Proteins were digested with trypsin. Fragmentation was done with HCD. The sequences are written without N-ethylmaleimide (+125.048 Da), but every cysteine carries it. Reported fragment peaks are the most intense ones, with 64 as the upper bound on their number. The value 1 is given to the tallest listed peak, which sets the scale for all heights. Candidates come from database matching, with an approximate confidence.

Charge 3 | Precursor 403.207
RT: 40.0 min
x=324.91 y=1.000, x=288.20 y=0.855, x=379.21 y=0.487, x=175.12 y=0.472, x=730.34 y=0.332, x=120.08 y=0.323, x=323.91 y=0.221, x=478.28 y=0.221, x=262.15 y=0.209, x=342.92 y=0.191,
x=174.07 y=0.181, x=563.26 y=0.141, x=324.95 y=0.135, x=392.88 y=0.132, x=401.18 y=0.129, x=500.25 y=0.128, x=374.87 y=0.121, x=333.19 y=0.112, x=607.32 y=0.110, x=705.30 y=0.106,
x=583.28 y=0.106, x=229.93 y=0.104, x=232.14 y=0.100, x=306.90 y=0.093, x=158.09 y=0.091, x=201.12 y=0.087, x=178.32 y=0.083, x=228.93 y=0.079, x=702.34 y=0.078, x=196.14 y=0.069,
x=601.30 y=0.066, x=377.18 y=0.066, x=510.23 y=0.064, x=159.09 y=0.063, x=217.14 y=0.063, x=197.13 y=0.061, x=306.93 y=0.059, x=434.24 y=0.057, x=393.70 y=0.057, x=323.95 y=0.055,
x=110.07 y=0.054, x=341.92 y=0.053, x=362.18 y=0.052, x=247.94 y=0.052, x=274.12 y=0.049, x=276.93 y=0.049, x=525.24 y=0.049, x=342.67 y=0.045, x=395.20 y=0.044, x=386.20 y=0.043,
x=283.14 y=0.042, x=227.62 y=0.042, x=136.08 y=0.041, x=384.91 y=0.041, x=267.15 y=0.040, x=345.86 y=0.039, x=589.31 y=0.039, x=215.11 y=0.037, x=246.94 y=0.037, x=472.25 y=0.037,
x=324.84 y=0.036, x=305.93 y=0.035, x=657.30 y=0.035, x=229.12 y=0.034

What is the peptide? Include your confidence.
{"ERDVTEVFGR": "very high"}

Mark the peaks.
imm(F) 120.08, y1-NH3 158.09, y1 175.12, y2-NH3 215.11, y2 232.14, y3-NH3 362.18, y3 379.21, b3 401.18, a4 472.25, y4 478.28, b4 500.25, b5-H2O 583.28, y5-H2O 589.31, b5 601.30, y5 607.32, a6 702.34, b6 730.34

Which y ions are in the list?
y1, y2, y3, y4 and y5.

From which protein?
Nucleotide-diphospho-sugar transferase (AAT19DRAFT_13765, A0A2T0A9P4, Rhodotorula toruloides), residues 131 to 140 (not unique: other genes encoding it, 1).